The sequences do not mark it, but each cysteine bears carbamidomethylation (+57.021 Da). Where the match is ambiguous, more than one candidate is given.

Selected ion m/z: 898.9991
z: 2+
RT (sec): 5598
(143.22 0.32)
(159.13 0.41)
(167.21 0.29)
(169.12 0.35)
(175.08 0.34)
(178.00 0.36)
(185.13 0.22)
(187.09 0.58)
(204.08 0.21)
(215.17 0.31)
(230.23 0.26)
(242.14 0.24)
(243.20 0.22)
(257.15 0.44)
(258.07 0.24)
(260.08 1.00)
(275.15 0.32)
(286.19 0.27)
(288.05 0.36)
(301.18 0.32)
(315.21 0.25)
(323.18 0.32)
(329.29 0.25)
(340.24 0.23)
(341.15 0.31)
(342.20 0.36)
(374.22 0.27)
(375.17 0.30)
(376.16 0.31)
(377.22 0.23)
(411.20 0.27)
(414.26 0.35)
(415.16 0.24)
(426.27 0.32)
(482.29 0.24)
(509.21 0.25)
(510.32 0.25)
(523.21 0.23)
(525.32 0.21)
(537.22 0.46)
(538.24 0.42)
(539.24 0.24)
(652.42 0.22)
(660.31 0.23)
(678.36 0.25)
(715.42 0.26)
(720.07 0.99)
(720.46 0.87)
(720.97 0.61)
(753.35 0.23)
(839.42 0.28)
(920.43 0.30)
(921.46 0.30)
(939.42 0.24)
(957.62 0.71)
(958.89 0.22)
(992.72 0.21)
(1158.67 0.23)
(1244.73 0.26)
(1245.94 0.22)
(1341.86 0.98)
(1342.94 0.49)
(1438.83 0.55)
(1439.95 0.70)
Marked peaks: 159.13 = immonium W | 175.08 = y1 | 260.08 = a2 | 288.05 = b2 | 341.15 = b3-H2O | 482.29 = y4-H2O | 525.32 = a5 | 715.42 = y6 | 720.07 = y13^2 | 957.62 = y8 | 1244.73 = y11 | 1341.86 = y12 | 1342.94 = y12 iso1 | 1438.83 = y13
Possible sequences: {"TWAPPSSIELTNLLVR": "fairly confident"}
Theoretical neutral mass: 1795.9832 Da
Cleavages seen: 7 of 15
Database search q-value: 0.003
Neutral mass: 1795.984 Da
Residues the ladder does not order: T1-W2, S6-I8, E9-L10, T11-V15

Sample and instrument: Enzyme used for proteolysis: trypsin. For these spectra the fragmentation method was HCD. Fragment m/z values are accurate only to about 0.5.